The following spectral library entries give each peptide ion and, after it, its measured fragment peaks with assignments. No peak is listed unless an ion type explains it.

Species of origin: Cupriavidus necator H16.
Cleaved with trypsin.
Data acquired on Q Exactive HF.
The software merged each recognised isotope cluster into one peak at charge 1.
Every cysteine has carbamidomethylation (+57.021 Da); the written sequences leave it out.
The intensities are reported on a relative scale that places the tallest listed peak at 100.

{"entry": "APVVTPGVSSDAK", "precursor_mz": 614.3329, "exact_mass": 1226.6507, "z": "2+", "msms": {"1059.562": [7.98, "y11"], "960.501": [25.66, "y10"], "861.430": [29.22, "y9"], "760.384": [73.14, "y8"], "663.330": [8.82, "y7"], "543.240": [11.07, "internal-PGVSSD"], "507.241": [13.89, "y5"], "468.281": [5.73, "b5"], "450.270": [3.63, "b5-H2O"], "420.208": [3.63, "y4"], "397.246": [6.00, "internal-PVVT"], "367.234": [11.27, "b4"], "341.180": [3.93, "internal-PGVS"], "339.239": [11.06, "a4"], "333.178": [2.76, "y3"], "296.197": [18.92, "internal-PVV"], "290.100": [2.67, "internal-SSD"], "268.166": [50.24, "b3"], "254.150": [7.03, "internal-PGV"], "250.157": [9.28, "b3-H2O"], "240.170": [5.55, "a3"], "218.150": [16.55, "y2"], "201.123": [5.89, "y2-NH3"], "199.144": [5.80, "internal-VV"], "197.129": [41.16, "internal-PV"], "171.149": [8.42, "internal-VV-CO"], "169.133": [41.09, "internal-PV-CO"], "169.097": [100.00, "b2"], "155.081": [5.45, "internal-PG"], "147.113": [9.12, "y1"], "141.102": [61.77, "a2"], "130.087": [5.51, "y1-NH3"], "129.103": [14.15, "y1-H2O"]}}
ID confidence: very strong

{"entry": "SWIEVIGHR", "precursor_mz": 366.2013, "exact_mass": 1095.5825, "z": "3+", "msms": {"710.390": [27.58, "y6"], "581.352": [63.98, "y5"], "482.285": [45.16, "y4"], "369.199": [81.16, "y3"], "352.173": [10.99, "y3-NH3"], "342.202": [10.33, "internal-IEV"], "312.179": [19.82, "y2"], "274.118": [55.09, "b2"], "246.124": [100.00, "a2"], "243.133": [81.47, "internal-IE"], "215.139": [60.05, "internal-IE-CO"], "195.088": [21.97, "internal-GH"], "175.119": [76.63, "y1"], "159.092": [46.11, "imm(W)"], "158.094": [10.06, "y1-NH3"], "110.072": [25.82, "imm(H)"], "102.056": [17.51, "imm(E)"]}}
ID confidence: very strong